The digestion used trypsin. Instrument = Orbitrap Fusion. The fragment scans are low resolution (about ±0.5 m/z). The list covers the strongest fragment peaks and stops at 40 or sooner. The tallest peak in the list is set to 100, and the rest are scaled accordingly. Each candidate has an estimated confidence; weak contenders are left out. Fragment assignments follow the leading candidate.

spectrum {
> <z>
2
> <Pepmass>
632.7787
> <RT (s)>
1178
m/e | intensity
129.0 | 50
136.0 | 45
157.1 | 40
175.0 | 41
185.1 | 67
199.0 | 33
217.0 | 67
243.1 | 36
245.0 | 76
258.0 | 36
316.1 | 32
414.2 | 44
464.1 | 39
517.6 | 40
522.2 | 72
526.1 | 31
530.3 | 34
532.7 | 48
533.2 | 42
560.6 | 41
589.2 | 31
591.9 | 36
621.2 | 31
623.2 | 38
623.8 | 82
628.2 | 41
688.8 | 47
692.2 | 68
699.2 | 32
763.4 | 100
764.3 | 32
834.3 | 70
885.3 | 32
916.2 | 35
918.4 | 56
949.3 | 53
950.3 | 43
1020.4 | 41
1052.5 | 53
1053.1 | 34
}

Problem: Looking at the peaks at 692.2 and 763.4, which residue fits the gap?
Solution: The match is alanine (A): gap 71.2, residue mass 71.0.

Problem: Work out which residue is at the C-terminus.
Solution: Arginine, written R.

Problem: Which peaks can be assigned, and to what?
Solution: 175.0 y1 | 522.2 y4 | 621.2 y5 | 692.2 y6 | 763.4 y7 | 834.3 y8 | 949.3 y9 | 1020.4 y10 | 245.0 b2 | 316.1 b3 | 157.1 y1-H2O | 217.0 a2 | 623.8 parent-H2O++ | 764.3 y7 13C

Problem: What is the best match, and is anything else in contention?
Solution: DEADAAAVEAM[Oxidation]R, 99%

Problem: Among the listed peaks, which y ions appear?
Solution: y1, y4, y5, y6, y7, y8, y9 and y10.

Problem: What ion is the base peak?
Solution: At m/z 763.4 the ion is y7, which denotes the last 7 residues (AAVEAMR), charge 1+.

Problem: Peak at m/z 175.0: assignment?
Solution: The identity of the m/z 175.0 peak is y1: the last residue (R), charge 1+.